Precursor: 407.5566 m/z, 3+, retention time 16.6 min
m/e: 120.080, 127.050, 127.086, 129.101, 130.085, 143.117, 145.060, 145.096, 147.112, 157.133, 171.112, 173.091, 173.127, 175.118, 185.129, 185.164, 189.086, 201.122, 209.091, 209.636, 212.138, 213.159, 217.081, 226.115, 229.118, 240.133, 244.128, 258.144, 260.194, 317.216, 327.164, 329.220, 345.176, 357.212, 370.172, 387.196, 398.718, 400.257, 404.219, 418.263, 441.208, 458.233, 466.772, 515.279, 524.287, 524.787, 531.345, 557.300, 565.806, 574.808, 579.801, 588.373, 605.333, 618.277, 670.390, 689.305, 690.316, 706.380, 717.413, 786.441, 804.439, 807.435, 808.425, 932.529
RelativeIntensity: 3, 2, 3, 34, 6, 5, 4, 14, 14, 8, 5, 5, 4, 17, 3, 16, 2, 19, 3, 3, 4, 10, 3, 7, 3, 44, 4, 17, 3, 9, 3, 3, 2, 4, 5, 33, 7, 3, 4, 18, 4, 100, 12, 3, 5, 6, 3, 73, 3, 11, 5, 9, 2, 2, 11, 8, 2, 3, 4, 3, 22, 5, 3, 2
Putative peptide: ATDKSEGITGLK as its M+1 isotope [fairly confident, 90%]
Modified residues: none | Theoretical neutral mass: 1218.6456 Da | Explained intensity: 34% | Cleavages seen: 11 of 11
Peak assignments: 129.10 is y1-H2O; 804.44 is y8; 201.12 is y4-NH3^2+; 418.26 is y4; 147.11 is y1; 145.10 is a2; 466.77 is y9^2+; 574.81 is y11^2+; 588.37 is y6; 317.22 is y3; 689.31 is b7; 130.09 is y1-NH3; 524.79 is y10^2+ M+1; 173.09 is b2; 524.29 is y10^2+; 717.41 is y7; 515.28 is y10-H2O^2+; 786.44 is y8-H2O; 565.81 is y11-H2O^2+; 400.26 is y4-H2O; 260.19 is y2; 531.35 is y5; 209.64 is y4^2+; 327.16 is TDK-H2O internal; 345.18 is TDK internal; 932.53 is y9

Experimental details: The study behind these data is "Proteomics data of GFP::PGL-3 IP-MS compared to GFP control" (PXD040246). Organism(s): Caenorhabditis elegans. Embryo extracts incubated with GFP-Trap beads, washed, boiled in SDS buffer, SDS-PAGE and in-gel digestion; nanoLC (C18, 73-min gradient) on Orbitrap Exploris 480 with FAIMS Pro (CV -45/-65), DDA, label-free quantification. The sample: material: embryos; treatment: heat stress (26 °C); extract: GFP-Trap immunoprecipitation. Proteolysis was carried out with trypsin. Fragmentation was carried out by HCD, with Orbitrap Exploris 480 as the instrument.